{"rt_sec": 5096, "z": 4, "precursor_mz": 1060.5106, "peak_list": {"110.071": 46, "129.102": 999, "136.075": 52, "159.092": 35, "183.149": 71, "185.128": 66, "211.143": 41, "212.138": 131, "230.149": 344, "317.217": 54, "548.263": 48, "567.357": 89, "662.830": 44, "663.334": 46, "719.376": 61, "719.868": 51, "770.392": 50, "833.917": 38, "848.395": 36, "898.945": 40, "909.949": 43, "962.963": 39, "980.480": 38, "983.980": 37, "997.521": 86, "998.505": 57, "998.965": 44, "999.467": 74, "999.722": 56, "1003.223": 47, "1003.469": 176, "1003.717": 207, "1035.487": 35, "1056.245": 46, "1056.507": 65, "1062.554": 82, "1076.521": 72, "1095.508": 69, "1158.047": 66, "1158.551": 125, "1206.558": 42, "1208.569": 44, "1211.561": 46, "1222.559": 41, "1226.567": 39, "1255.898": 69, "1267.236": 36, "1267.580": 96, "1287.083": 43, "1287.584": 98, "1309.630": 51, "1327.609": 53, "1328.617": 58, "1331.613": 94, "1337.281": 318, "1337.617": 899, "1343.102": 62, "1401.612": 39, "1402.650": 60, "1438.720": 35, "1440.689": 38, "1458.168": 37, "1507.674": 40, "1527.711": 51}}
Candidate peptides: {"TKPIWTRNPDDITQEEYGEFYKSLTNDWEDHLAVK": "high"}
Modifications: none; Precursor error: -2.4 ppm; Share of listed intensity explained: 80%; Bonds covered: 16 of 34; From protein: Heat shock protein HSP 90-beta (HSP90AB1, P08238); Species: Homo sapiens; Observed mass: 4238.013 Da; Residues the ladder does not order: T1-K2, P3-I4, W5-D11, T13-Q14, G18-F20, Y21-K22, N26-D27, W28-D30, H31-L32, A33-K35
Assignments:
ion	m/z
imm H	110.07
y1-H2O	129.10
imm Y	136.08
imm W	159.09
b2-H2O	212.14
b2	230.15
y3	317.22
y9-NH3^2+	548.26
y5	567.36
b11^2+	662.83
b11^2+ M+1	663.33
b12^2+	719.38
b14^2+	833.92
y15^2+	909.95
b16^2+	962.96
y8-NH3	980.48
y8	997.52
y33^4+	1003.22
y33^4+ M+1	1003.47
y33^4+ M+2	1003.72
b17-H2O^2+	1035.49
precursor-NH3^4+	1056.25
y18^2+	1076.52
y9-NH3	1095.51
y19^2+	1158.05
y19^2+ M+1	1158.55
y10-H2O	1208.57
y20^2+	1222.56
y10	1226.57
y31^3+	1267.24
y31^3+ M+1	1267.58
y21^2+	1287.08
y21^2+ M+1	1287.58
y11-H2O	1309.63
y11	1327.61
y11 M+1	1328.62
y33^3+	1337.28
y33^3+ M+1	1337.62
y23^2+	1401.61
y12	1440.69
y24^2+	1458.17
y13	1527.71

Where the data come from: Derived from Homo sapiens. Experimental condition: extract: whole proteome; method: triplex SILAC (light/medium/heavy), basic reversed-phase fractionation, Q Exactive; silac mix: light lenalidomide 1 uM, medium lenalidomide 10 uM, heavy DMSO; fraction: 15. Proteins were subjected to digestion with trypsin. Peptide fragmentation: HCD.